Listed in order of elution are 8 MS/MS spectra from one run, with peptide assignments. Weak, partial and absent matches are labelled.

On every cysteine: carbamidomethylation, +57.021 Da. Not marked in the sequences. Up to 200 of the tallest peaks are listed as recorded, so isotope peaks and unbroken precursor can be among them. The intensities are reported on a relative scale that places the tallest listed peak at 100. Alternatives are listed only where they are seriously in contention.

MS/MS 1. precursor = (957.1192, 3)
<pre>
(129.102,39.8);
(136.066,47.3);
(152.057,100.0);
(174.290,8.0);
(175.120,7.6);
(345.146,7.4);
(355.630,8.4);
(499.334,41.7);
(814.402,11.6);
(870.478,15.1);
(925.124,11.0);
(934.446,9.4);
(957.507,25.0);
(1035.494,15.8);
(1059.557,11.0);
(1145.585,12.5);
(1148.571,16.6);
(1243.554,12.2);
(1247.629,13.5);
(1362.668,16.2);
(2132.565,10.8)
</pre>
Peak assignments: y4 499.334, y12 1243.554, b10 934.446, b11 +T 1035.494, b12 +L 1148.571, b13 +V 1247.629, b14 +D 1362.668, y1-H2O 129.102, y9-H3PO4 870.478, y12-H3PO4 1145.585
Likeliest peptide: KVTGTEGSSSTLVDYTSTSSTGGS[Phospho]PVRK
Confidence: 75%
Also possible: KVTGTEGSSSTLVDYTSTSS[Phospho]TGGSPVRK (prob. 5%); KVTGTEGSSSTLVDYTSTSST[Phospho]GGSPVRK (prob. 5%)
Same sequence; the site is what is uncertain.
Source protein: E3 ubiquitin-protein ligase RBBP6 (RBBP6, Q7Z6E9) | Organism: Homo sapiens | Observed mass: 2868.336 Da

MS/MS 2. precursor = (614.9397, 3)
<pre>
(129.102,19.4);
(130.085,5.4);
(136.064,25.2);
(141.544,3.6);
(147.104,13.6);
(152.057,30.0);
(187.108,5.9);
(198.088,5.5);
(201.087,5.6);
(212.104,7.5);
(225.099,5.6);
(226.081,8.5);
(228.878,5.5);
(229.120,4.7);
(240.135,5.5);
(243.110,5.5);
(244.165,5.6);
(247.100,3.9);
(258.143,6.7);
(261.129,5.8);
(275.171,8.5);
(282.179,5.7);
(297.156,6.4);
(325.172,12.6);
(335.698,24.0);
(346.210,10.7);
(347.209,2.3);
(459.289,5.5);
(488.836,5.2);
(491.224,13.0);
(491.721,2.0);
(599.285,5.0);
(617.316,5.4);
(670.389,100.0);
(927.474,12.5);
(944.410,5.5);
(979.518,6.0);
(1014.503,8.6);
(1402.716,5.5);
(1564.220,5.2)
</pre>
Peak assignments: y2 +QK 275.171, y3 +A 346.210, y4 +L 459.289, y6 +PN 670.389, y6(2+) 335.698, b2 +QN 243.110, y1-H2O 129.102, y1-NH3 130.085, y2-NH3 258.143, y9-H3PO4 927.474, y10-H3PO4 1014.503, b2-H2O 225.099, b2-NH3 226.081, b6-H2O 599.285, b10-H3PO4 944.410, internal VS 187.108, internal PN 212.104
Likeliest peptide: QNVSTSNSGS[Phospho]MPNLAQK
Confidence: 65%
Also possible: QNVSTSNS[Phospho]GSMPNLAQK (prob. 20%); QNVS[Phospho]TSNSGSMPNLAQK (prob. 5%)
Same sequence; the site is what is uncertain.
Source protein: FERM domain-containing protein 4B (FRMD4B, Q9Y2L6) | Organism: Homo sapiens | Observed mass: 1841.797 Da

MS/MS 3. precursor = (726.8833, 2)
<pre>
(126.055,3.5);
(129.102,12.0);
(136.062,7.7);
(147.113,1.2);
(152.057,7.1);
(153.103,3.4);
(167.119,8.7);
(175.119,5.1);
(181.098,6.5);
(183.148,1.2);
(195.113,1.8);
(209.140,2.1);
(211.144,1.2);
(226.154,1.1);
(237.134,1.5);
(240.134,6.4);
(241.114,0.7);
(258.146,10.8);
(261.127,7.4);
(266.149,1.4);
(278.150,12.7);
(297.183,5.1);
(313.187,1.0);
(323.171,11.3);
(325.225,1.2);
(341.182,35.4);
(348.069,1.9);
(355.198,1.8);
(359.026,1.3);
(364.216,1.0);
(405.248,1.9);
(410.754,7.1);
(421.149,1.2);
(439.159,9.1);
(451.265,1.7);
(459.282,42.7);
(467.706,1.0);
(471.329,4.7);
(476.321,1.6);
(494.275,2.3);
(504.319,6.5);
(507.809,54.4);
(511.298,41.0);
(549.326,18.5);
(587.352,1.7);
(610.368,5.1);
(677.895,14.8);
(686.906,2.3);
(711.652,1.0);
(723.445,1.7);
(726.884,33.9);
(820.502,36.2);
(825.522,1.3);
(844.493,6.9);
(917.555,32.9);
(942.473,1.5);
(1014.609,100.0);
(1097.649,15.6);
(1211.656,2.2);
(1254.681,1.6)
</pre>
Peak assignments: y1 +R 175.119, y5 511.298, y6 +V 610.368, y7 +L 723.445, y8 +P 820.502, y8(2+) 410.754, y9 +P 917.555, y9(2+) 459.282, y10 +P 1014.609, y10(2+) 507.809, b2 +KE 258.146, b3 +T[Phospho] 439.159, b8 942.473, y5-NH3 494.275, y11-H3PO4 1097.649, y11-H3PO4(2+) 549.326, b2-H2O 240.134, b3-H3PO4 341.182, b3-H2O 421.149, b8-H3PO4 844.493, parent-H3PO4(2+) 677.895, parent(2+) 726.884, internal PP-CO 167.119, internal PL-CO 183.148, internal PP 195.113, internal PL 211.144, internal PPA 266.149, internal PPPL 405.248, internal PPPLV 504.319
Likeliest peptide: KET[Phospho]PPPLVPPAAR
Confidence: 99%
Source protein: Methylosome protein WDR77 (WDR77, Q9BQA1) | Organism: Homo sapiens | Observed mass: 1451.752 Da

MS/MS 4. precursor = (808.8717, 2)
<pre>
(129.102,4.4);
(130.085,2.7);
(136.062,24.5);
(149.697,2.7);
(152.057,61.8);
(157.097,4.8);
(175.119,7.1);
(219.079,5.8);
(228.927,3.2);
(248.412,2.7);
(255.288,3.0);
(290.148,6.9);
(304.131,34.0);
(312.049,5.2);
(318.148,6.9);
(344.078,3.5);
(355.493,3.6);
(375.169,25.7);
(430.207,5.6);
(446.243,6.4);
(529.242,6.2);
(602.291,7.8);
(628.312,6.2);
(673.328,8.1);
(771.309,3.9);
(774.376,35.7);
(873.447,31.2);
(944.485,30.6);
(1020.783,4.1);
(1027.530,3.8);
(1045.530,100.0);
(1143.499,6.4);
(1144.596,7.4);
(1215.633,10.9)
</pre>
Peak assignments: y1 +R 175.119, y2 +D 290.148, y7 771.309, y11 1143.499, b2 +GV 157.097, b3 +M[Oxidation] 304.131, b4 +A 375.169, y4-H3PO4 430.207, y6-H3PO4 602.291, y7-H3PO4 673.328, y8-H3PO4 774.376, y9-H3PO4 873.447, y10-H3PO4 944.485, y11-H3PO4 1045.530, y12-H3PO4 1144.596, y13-H3PO4 1215.633, b7-H2O 628.312, a2 129.102, internal M[Oxidation]A 219.079, internal VM[Oxidation]A 318.148
Likeliest peptide: GVM[Oxidation]AVTAVTATAAS[Phospho]DR
Confidence: 90%
Also possible: GVM[Oxidation]AVTAVTAT[Phospho]AASDR (prob. 5%)
Same sequence; the site is what is uncertain.
Source protein: Hepatoma-derived growth factor-related protein 2 (HDGFL2, Q7Z4V5) | Organism: Homo sapiens | Observed mass: 1615.729 Da

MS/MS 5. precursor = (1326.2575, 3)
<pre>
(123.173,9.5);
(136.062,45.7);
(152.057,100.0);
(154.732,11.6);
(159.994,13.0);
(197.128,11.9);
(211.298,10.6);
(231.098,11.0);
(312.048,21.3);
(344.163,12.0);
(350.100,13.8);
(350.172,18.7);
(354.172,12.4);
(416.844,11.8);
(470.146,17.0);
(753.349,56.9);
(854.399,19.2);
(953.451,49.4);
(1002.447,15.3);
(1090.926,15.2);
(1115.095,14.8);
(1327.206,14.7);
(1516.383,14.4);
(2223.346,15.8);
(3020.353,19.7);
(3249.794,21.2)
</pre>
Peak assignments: y6 753.349, y7 +T 854.399, y8 +V 953.451, internal PVM[Oxidation] 344.163
Likeliest peptide: QVPVM[Oxidation]QGTGM[Oxidation]QGASIQGGSQPGGFS[Phospho]PGQNQVTPQDHEK
Confidence: 50%
Also possible: QVPVM[Oxidation]QGTGM[Oxidation]QGASIQGGS[Phospho]QPGGFSPGQNQVTPQDHEK (prob. 5%)
Same sequence; the site is what is uncertain.
Observed mass: 3975.751 Da

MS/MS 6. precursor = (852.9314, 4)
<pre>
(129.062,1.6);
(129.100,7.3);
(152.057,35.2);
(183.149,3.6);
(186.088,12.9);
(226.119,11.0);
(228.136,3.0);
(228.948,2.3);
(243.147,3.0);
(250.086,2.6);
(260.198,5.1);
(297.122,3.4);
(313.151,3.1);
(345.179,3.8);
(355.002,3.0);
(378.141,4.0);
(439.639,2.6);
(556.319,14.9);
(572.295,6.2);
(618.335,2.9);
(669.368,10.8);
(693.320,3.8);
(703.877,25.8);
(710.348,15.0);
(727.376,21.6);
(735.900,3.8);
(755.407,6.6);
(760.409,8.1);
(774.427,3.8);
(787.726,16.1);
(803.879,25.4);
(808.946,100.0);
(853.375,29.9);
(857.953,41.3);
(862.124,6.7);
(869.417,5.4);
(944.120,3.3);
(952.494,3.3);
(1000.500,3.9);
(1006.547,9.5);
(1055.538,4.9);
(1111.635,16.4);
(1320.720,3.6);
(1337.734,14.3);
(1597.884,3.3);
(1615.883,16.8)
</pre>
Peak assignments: y2 +LK 260.198, y9 1111.635, y9(2+) 556.319, y11 +PE 1337.734, y11(2+) 669.368, y14(3+) +PIS[Phospho] 572.295, b2 +NK 243.147, b6 727.376, b8 +PQ 952.494, y11-NH3 1320.720, y12-H3PO4(2+) 703.877, y14-H3PO4(2+) 808.946, y18-NH3(2+) 1055.538, b2-NH3 226.119, b6-NH3 710.348, internal QG 186.088, internal NL 228.136, internal PQS 313.151, internal PIS[Phospho] 378.141
Likeliest peptide: NKENLQPQSSGVQGQVPIS[Phospho]PEPLQRPEMLK
Confidence: 90%
Source protein: CUE domain-containing protein 2 (CUEDC2, Q9H467) | Organism: Homo sapiens | Observed mass: 3407.696 Da

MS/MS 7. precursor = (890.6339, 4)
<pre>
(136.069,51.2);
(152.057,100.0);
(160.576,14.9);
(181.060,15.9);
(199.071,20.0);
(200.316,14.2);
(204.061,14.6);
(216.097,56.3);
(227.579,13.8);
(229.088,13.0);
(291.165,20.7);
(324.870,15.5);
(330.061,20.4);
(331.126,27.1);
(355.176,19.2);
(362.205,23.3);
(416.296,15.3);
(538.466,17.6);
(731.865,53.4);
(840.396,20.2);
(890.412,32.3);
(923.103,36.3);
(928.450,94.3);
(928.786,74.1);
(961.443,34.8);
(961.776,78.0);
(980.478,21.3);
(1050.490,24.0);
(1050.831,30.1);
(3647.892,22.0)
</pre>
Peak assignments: y3 +SGK 291.165, y4 +A 362.205, y14(2+) 731.865, y23(3+) 840.396, b2 +SQ 216.097, b3 +D 331.126, b2-NH3 199.071
Likeliest peptide: SQDSYPVS[Phospho]PRPFSSPSMS[Phospho]PSHGMNIHNLASGK
Confidence: 10%
Also possible: SQDSYPVSPRPFSS[Phospho]PSMS[Phospho]PSHGMNIHNLASGK (prob. 10%); SQDSYPVS[Phospho]PRPFSS[Phospho]PSMSPSHGMNIHNLASGK (prob. 10%)
Same sequence; the site is what is uncertain.
Observed mass: 3558.506 Da

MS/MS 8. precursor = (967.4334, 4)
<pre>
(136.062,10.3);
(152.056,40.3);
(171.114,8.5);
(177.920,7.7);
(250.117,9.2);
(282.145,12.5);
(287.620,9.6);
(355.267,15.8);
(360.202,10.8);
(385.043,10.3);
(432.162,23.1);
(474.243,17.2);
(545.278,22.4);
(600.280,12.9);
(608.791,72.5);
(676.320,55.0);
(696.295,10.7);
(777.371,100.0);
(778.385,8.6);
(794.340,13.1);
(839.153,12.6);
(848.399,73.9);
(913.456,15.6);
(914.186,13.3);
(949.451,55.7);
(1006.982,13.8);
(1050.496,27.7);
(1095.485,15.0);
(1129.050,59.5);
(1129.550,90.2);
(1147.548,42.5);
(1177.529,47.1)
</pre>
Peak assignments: y3 +ANR 360.202, y4 +N 474.243, y5 +A 545.278, y6 +M 676.320, y7 +T 777.371, y8 +A 848.399, y9 +T 949.451, y10 +T 1050.496, y11 +P 1147.548, y11-H2O 1129.550, y12-H3PO4(2+) 608.791, b4-H3PO4 432.162, b8-H3PO4 794.340, b11-H3PO4 1095.485, b22-H3PO4(2+) 1129.050
Likeliest peptide: [Gln->pyro-Glu]-QHS[Phospho]NPGHAGPFPVVSVHNTTINPTS[Phospho]PTTATMANANR
Confidence: 70%
Also possible: [Gln->pyro-Glu]-QHSNPGHAGPFPVVS[Phospho]VHNTTINPTS[Phospho]PTTATMANANR (prob. 5%)
Same sequence; the site is what is uncertain.
Observed mass: 3865.704 Da

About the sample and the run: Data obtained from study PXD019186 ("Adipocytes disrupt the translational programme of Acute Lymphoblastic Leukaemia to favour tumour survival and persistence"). The sample is from Homo sapiens. The study asks how bone marrow adipocytes change the signalling of acute lymphoblastic leukaemia cells. Nalm-6 cells were co-cultured with 3T3-L1 adipocytes or pre-adipocytes for 24 or 72 h, then profiled by label-free phosphoproteomics. There were two biological replicates per condition, each injected twice. Conditions of this sample: strain: Nalm-6; material: leukaemia cells isolated from co-culture; health: acute lymphoblastic leukaemia; medium: RPMI 1640 with 10% FBS; extract: phosphopeptides (TiO2 enrichment). Protease used: trypsin. Instrument: Q Exactive.